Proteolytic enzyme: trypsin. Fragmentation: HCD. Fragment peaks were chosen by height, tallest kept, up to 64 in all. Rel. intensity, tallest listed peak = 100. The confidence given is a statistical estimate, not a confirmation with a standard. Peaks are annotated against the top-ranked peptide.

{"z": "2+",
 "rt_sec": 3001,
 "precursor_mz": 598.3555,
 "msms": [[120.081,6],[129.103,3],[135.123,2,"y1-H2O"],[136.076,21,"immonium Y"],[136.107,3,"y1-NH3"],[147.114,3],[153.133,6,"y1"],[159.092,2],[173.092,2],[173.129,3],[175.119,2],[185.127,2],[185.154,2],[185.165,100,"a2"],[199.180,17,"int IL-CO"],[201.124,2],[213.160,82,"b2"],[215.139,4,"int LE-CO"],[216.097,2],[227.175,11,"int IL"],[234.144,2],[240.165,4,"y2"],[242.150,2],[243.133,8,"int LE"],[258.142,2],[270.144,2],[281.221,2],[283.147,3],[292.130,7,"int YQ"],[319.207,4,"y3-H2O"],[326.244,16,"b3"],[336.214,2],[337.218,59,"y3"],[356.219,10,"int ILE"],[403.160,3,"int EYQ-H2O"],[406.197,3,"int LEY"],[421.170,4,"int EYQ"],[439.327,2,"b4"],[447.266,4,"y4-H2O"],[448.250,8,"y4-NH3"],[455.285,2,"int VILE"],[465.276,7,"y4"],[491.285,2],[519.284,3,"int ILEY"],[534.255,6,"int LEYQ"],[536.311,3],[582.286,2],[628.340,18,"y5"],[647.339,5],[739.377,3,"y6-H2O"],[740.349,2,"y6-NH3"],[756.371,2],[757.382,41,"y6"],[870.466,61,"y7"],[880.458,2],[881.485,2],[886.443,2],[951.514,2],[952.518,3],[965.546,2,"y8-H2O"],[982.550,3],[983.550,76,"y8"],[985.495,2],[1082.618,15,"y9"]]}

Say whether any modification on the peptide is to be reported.
Yes. Reportable: a heavy SILAC label on K10.

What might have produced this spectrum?
IVILEYQPSK(+6)
Est. probability: 99%
Close rivals: none

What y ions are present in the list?
y1, y2, y3, y4, y5, y6, y7, y8 and y9.

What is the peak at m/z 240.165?
m/z 240.165 corresponds to y2, i.e. the last 2 residues (SK), charge 1+.

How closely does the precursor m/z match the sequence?
theoretical_mz=598.3551; error=+0.7 ppm.

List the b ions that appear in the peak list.
b2, b3 and b4.